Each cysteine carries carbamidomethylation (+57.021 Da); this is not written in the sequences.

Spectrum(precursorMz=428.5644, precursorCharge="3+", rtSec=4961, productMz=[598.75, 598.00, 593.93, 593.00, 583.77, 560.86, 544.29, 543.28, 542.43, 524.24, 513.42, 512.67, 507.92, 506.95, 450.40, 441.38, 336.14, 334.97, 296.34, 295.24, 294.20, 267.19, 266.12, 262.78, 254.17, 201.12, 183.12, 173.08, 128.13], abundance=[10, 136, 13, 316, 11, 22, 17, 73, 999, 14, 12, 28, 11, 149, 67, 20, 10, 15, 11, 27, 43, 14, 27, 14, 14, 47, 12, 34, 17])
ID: VTALEVFHPDR
Reliability: 0.99
Mods: none
Molecular formula: C58H90N16O17
Theoretical neutral mass: 1282.6670 Da
Precursor error: +3.4 ppm
Explained intensity: 74%
Peaks accounted for: 542.43 [y9^2], 593.00 [y10^2], 506.95 [y8^2], 450.40 [y7^2], 201.12 [b2], 173.08 [a2]

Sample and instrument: Sample details: organism: Bdellovibrio bacteriovorus; material: cells; extract: sucrose gradient top fraction (soluble cytosolic proteins); method: LTQ Orbitrap Velos, CID, 120 min stepped gradient. Protein digestion was performed with trypsin. Ions fragmented via CID. Fragment tolerance: 0.5 m/z.